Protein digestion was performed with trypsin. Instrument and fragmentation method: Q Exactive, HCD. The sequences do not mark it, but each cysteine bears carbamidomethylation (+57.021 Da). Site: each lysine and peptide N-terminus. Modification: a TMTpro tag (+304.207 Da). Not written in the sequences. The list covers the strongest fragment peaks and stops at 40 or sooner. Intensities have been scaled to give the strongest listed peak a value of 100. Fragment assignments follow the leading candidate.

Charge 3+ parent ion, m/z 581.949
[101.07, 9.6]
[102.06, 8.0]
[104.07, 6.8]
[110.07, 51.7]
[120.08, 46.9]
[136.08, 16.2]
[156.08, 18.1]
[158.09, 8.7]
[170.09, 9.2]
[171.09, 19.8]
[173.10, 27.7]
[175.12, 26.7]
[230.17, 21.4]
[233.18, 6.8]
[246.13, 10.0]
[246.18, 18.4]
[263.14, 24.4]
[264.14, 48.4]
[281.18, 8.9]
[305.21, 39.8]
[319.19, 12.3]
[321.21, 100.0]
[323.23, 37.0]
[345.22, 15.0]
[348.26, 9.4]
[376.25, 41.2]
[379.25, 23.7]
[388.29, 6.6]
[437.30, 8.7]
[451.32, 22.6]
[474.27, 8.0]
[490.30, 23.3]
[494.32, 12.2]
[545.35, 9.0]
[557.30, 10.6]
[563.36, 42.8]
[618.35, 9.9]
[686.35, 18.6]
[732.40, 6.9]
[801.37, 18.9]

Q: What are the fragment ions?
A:
101.07  imm. Q
102.06  imm. E
120.08  imm. F
158.09  y1-NH3
175.12  y1
305.21  tag ion
345.22  y3
348.26  a1
376.25  b1
474.27  y4
490.30  b2
557.30  y5-CH4SO
618.35  b3
686.35  y6-CH4SO
732.40  b4
801.37  y7-CH4SO

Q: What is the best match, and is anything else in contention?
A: ANQNFDEM[+15.9949]EGIR
Confidence: confident

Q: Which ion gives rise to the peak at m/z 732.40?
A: The ion b4 gives the peak at m/z 732.40; it corresponds to the first 4 residues (ANQN), charge 1+.